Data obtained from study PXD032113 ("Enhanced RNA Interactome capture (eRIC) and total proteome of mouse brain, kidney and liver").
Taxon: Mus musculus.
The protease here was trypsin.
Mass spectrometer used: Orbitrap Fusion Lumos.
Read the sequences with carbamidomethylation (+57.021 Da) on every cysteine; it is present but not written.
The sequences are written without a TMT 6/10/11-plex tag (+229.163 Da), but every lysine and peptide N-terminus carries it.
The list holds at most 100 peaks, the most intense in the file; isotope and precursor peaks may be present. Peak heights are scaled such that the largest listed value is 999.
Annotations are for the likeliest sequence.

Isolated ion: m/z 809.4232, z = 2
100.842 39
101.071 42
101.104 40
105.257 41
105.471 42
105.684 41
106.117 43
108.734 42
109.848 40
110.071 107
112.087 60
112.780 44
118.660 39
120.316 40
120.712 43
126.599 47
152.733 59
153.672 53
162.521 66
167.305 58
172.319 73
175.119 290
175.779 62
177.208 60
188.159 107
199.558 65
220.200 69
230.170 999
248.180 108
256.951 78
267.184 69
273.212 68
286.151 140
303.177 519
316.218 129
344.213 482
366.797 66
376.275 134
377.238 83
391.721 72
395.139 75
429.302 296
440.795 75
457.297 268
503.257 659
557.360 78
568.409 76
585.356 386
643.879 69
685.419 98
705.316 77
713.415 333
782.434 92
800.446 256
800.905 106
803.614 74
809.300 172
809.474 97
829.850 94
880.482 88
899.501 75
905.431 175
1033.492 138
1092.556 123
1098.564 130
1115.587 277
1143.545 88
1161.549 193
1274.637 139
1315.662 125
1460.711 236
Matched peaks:
y1 +R 175.12
y2 +Q 303.18
y4 +AE 503.26
y6 +SD 705.32
y8 +SI 905.43
y9 +Q 1033.49
y10 +Q 1161.55
y11 +L 1274.64
b1 +N 344.21
b2 +L 457.30
b3 +Q 585.36
b4 +Q 713.42
b5 +S 800.45
b8 +ISD 1115.59
b10 +AE 1315.66
y2-NH3 286.15
y10-H2O 1143.55
b5-H2O 782.43
b8-NH3 1098.56
a1 316.22
a2 429.30
a3 557.36
a4 685.42
p-NH3²⁺ 800.91
immonium Q 101.07
immonium R-NH3 112.09
whole tag 230.17
Peptide call: NLQQSISDAEQR
Estimated confidence: very high, 99%
Close rivals: none found
Mods: only the fixed ones | Elemental formula: C63[13C]4H113N20[15N]O25 | Theoretical neutral mass: 1616.8321 Da | Precursor error: -0.2 ppm | Explained intensity: 67% | Cleavages seen: 9 of 11 | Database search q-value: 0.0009 | Organism: Homo sapiens | Specificity: one end was not made by the enzyme | Residues the ladder does not order: S7-D8, A9-E10